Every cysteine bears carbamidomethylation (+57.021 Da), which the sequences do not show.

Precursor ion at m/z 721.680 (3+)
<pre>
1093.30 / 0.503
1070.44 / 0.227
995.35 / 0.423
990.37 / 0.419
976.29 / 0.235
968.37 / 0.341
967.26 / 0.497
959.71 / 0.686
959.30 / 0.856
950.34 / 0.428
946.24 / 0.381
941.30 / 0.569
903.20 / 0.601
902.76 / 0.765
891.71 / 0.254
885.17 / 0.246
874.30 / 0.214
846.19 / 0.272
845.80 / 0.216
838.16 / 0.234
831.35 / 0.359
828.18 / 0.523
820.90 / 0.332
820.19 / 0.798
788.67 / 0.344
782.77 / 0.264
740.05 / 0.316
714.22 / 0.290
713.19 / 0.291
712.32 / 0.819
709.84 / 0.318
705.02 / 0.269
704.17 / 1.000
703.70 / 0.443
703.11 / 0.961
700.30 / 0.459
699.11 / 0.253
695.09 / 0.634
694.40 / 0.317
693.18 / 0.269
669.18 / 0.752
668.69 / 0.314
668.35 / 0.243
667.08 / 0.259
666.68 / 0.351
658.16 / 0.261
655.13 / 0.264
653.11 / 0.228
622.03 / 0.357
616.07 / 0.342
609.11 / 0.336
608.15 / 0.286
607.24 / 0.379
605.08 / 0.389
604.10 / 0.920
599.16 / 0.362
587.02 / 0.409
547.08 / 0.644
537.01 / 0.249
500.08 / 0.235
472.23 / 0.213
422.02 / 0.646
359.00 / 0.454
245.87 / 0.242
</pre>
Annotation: 245.87 is y2; 359.00 is y3; 472.23 is y4; 500.08 is b4; 547.08 is y9²⁺; 587.02 is y5; 599.16 is b5; 609.11 is b11²⁺; 658.16 is b12-NH3²⁺ or b12-H2O²⁺; 666.68 is b12²⁺; 668.69 is y11²⁺; 699.11 is y6-NH3; 782.77 is y14²⁺; 788.67 is b14²⁺; 828.18 is b8; 831.35 is y7; 846.19 is b15²⁺; 902.76 is b16²⁺; 941.30 is b9; 946.24 is y8; 959.30 is b17²⁺; 1070.44 is b10; 1093.30 is y9
Proposed sequence: RTEIVDGGLEM[Oxidation]DDEDLIAR (0.99)
Theoretical neutral mass: 2162.0161 Da
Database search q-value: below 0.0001
Precursor neutral mass: 2162.018 Da
Order not shown by the fragments: R1-I4, D6-G8, D13-E14, A18-R19

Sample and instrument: This sample is of Rhizobium cf. leguminosarum origin. The sample: material: whole cell lysate; treatment: sulfoquinovose. The proteins had been digested by trypsin. MS/MS on LTQ Orbitrap Elite, fragmentation by CID. Fragment masses are of low resolution, good to about 0.5 m/z.